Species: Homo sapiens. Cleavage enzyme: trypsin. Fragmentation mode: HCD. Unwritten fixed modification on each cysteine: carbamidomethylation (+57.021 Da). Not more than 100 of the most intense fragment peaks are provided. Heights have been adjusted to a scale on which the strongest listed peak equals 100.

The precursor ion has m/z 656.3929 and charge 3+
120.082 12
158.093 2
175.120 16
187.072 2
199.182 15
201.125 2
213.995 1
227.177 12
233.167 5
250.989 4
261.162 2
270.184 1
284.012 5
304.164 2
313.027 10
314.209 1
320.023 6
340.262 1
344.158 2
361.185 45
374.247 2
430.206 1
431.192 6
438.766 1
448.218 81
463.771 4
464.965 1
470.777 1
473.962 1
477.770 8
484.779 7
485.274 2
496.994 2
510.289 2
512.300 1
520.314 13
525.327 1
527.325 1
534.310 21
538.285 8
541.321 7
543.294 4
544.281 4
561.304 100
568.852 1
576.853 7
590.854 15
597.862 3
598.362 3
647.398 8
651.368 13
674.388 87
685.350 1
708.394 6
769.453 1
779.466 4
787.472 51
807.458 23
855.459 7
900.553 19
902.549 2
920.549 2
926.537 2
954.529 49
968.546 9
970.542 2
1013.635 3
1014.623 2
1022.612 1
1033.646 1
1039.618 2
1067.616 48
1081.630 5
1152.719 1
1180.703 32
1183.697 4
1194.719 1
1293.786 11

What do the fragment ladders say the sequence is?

The 3+ precursor ion, m/z 656.3929, has neutral mass 1966.157 Da.

Here is the y series, read from the C-terminus and starting from water plus a proton (19.018):
y1 175.120: +156.102 = R
y2 304.164: +129.044 = E
y3 361.185: +57.021 = G
y4 448.218: +87.033 = S
y5 561.304: +113.086 = L/I
y6 674.388: +113.084 = L/I
y7 787.472: +113.084 = L/I
y8 900.553: +113.081 = L/I
y9 1013.635: +113.082 = L/I
From the last y ion to the whole peptide (MH+): 953.53 = a stretch that the mass alone does not identify

b-ion ladder, read starting at the N-terminus, from a single proton (1.007):
b? 270.184: +269.177 = a gap (could be L/I + R, in either order)
b? 538.285: +268.101 = a gap (could be H + M, in either order)
b? 651.368: +113.083 = L/I
b? 708.394: +57.026 = G
b? 807.458: +99.064 = V
b? 954.529: +147.071 = F
b? 1067.616: +113.087 = L/I
b? 1180.703: +113.087 = L/I
b? 1293.786: +113.083 = L/I

Result: <269.177><268.101>LGVFLLLLLSGER, incomplete where a mass is shown. L is written for L/I.

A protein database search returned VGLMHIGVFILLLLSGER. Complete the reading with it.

269.177 = VGL (calculated 269.174)
268.101 = MH (calculated 268.099)
Whole peptide: calculated 1966.144 Da, measured 1966.157.

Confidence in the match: firm, 99%
Peak labels: y1 = 175.120, y2 = 304.164, y3 = 361.185, y4 = 448.218, y5 = 561.304, y6 = 674.388, y7 = 787.472, y8 = 900.553, y9 = 1013.635, b3 = 270.184, b5 = 538.285, b6 = 651.368, b7 = 708.394, b8 = 807.458, b9 = 954.529, b9^2 = 477.770, b10 = 1067.616, b10^2 = 534.310, b11 = 1180.703, b11^2 = 590.854, b12 = 1293.786, b12^2 = 647.398, y1-NH3 = 158.093, y3-NH3 = 344.158, y4-H2O = 430.206, y4-NH3 = 431.192, y5-H2O = 543.294, y5-NH3 = 544.281, a5 = 510.289, a8 = 779.466, a9 = 926.537, a10 = 1039.618, int GE = 187.072, int IL-CO = 199.182, int LS = 201.125, int IL = 227.177, int FI-CO = 233.167, int FI = 261.162, int LLS = 314.209, int ILL = 340.262, int FIL = 374.247, imm(F) = 120.082